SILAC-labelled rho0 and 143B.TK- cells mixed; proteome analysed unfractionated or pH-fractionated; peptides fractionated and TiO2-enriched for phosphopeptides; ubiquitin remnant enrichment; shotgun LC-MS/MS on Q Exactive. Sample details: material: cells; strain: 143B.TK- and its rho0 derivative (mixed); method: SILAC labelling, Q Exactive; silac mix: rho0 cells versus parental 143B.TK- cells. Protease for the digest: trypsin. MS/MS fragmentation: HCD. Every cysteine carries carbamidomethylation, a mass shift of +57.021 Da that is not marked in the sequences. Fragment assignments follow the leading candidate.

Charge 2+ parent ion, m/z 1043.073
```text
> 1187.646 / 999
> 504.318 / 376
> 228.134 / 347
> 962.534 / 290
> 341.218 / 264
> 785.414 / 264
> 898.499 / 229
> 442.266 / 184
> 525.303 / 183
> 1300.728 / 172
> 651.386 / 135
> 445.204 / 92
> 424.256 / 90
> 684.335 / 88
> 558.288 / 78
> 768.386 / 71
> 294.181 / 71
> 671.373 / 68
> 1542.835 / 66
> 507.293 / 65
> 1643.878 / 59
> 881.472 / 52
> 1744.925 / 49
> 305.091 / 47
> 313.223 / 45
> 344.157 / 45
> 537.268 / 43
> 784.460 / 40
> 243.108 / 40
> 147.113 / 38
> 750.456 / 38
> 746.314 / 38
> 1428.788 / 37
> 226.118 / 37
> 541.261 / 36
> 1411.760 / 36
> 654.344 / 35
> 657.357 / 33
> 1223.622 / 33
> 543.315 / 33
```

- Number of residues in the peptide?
  A total of 18 residues.

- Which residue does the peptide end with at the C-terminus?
  The residue is lysine (K).

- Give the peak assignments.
  147.113: y1, 294.181: y2, 504.318: y4, 651.386: y5, 750.456: y6, 962.534: y8, 1187.646: y10, 1300.728: y11, 1428.788: y12, 1542.835: y13, 1643.878: y14, 1744.925: y15, 228.134: b2, 341.218: b3, 442.266: b4, 543.315: b5, 657.357: b6, 785.414: b7, 898.499: b8, 1411.760: y12-NH3, 424.256: b4-H2O, 525.303: b5-H2O, 768.386: b7-NH3, 881.472: b8-NH3, 313.223: a3, 226.118: int(PQ), 243.108: int(NQ), 344.157: int(TNQ), 445.204: int(TTNQ), 537.268: int(PQPDV), 684.335: int(PQPDVF)

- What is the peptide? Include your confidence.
  [Carbamyl]-ALLTTNQLPQPDVFPLFK
Estimated probability: 99%

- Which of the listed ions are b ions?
  b2, b3, b4, b5, b6, b7 and b8.

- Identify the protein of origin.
  Protein AATF (AATF, Q9NY61), residues 247 to 264.

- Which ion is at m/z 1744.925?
  Peak m/z 1744.925 -> y15: the last 15 residues (TTNQLPQPDVFPLFK), charge 1+.

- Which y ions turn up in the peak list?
  y1, y2, y4, y5, y6, y8, y10, y11, y12, y13, y14 and y15.